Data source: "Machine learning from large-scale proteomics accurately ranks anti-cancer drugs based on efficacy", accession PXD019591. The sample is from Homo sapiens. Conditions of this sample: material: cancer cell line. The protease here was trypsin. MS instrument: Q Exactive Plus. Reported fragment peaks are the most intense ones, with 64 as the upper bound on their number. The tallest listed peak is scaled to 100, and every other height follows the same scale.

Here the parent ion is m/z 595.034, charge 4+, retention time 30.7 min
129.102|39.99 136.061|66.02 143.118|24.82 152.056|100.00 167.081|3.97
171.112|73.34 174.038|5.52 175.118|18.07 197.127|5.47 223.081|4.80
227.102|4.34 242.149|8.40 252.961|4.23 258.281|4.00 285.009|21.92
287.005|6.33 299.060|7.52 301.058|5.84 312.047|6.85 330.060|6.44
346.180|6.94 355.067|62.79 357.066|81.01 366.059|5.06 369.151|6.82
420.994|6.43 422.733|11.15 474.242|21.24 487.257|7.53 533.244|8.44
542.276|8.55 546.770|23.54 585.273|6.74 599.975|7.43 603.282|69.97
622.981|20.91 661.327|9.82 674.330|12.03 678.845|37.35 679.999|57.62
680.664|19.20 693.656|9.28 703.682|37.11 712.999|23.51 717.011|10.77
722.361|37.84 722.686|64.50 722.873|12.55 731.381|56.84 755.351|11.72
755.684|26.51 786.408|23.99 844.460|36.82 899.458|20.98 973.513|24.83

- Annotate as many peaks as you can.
  175.118	y1 +R
346.180	y3 +GN
474.242	y4 +Q
603.282	y5 +E
731.381	y6 +K
844.460	y7 +L
422.733	y7^2
973.513	y8 +E
487.257	y8^2
678.845	y12^2
722.361	y13^2 +S
786.408	y14^2 +K
899.458	y16^2 +PE
599.975	y16^3
693.656	y19^3 +GGS[Phospho]
755.351	y22^3 +GAG
171.112	b2 +LG
242.149	b3 +A
585.273	y5-H2O
542.276	y9-H2O^2
143.118	a2
227.102	int PE
755.684	y22^3 isotope

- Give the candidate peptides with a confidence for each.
  LGAGGGS[Phospho]PEKSPSAQELKEQGNR (0.99)

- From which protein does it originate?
  E3 ubiquitin-protein ligase CHIP (STUB1, Q9UNE7), residues 13 to 35.

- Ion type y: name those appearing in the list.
  y1, y3, y4, y5, y6, y7, y8, y12, y13, y14, y16, y19 and y22.

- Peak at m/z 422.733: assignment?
  The ion observed at m/z 422.733 is y7^2. It represents the last 7 residues (LKEQGNR), charge 2+.